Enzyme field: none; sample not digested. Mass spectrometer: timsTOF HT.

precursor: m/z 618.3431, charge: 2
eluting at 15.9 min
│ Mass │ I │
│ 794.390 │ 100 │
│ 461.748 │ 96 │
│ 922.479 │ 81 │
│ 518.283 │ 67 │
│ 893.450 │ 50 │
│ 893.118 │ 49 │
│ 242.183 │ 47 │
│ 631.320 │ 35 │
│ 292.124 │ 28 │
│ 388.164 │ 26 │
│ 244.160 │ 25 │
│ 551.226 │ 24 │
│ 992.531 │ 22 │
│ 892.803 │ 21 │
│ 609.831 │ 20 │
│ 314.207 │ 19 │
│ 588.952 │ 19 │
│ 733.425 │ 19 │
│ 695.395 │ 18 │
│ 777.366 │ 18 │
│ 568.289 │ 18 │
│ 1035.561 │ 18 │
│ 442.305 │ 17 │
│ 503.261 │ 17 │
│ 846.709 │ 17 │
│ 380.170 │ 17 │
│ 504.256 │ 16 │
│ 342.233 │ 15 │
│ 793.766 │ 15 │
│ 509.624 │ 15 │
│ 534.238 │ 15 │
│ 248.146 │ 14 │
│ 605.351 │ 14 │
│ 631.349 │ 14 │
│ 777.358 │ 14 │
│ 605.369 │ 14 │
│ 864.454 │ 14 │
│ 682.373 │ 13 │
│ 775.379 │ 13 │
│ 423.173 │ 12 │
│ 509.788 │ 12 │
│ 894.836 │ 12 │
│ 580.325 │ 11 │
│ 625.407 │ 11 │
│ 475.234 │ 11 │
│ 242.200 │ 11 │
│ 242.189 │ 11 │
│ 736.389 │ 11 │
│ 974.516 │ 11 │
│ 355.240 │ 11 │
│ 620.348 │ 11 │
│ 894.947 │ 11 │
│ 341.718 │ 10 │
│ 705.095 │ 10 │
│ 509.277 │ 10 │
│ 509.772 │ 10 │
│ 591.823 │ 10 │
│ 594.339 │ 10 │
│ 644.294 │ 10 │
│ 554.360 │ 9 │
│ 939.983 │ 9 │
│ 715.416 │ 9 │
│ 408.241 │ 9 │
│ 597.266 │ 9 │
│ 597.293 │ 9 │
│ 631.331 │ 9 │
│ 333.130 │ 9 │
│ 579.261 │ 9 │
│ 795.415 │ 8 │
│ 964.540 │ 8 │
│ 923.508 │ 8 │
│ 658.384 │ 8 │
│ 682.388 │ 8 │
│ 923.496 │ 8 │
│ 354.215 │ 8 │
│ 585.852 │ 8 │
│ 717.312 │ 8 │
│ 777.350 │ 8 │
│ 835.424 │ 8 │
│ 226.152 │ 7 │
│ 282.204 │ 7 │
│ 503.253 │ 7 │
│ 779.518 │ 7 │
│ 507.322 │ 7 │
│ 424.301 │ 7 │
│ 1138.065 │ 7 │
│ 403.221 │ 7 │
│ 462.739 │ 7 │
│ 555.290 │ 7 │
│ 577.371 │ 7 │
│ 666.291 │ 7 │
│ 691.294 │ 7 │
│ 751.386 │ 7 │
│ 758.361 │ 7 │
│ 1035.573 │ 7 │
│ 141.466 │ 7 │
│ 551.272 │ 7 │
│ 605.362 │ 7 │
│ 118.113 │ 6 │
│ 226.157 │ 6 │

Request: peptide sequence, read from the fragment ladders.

The uncharged mass of the precursor at m/z 618.3431 (2+) is 1234.672 Da.

y ladder, starting at 19.018 for water plus a proton, read from the C-terminus:
y 503.261: +484.243 = residues left unassigned
y 631.320: +128.059 = Q
y 794.390: +163.070 = Y
y 922.479: +128.089 = K
y 1035.561: +113.082 = L/I
Interval from the last y ion to the full peptide (MH+): 200.12 = a gap that fits L/I + S, or T + V (order open)

b series, N-terminal end first, starting from the mass of a proton (1.007):
b 314.207: +313.200 = residues left unassigned
b 442.305: +128.098 = K
b 605.369: +163.064 = Y
b 733.425: +128.056 = Q
b 864.454: +131.029 = M
b 992.531: +128.077 = Q
MH+ - H2O - last b ion: 225.14 = a gap that fits K + P (order open)

The steps fix [200.12]LKYQMQ[225.14], where a mass stands for residues that they leave open. Mass does not tell L from I, so L stands for either.

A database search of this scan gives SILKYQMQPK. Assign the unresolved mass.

200.12: SI, 200.116 by calculation
225.14: PK, 225.148 by calculation
Peptide mass: 1234.674 Da (calculated).

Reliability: near certain, 99%
Matched peaks: 503.261 = y_4 | 631.320 = y_5 | 794.390 = y_6 | 922.479 = y_7 | 461.748 = y_7++ | 1035.561 = y_8 | 518.283 = y_8++ | 314.207 = b_3 | 442.305 = b_4 | 605.369 = b_5 | 733.425 = b_6 | 864.454 = b_7 | 992.531 = b_8 | 226.157 = y_2-H2O | 354.215 = y_3-H2O | 777.358 = y_6-NH3 | 509.772 = y_8-NH3++ | 715.416 = b_6-H2O | 974.516 = b_8-H2O | 577.371 = a_5 | 609.831 = precursor-NH3++ | 388.164 = internal QMQ | 551.226 = internal YQMQ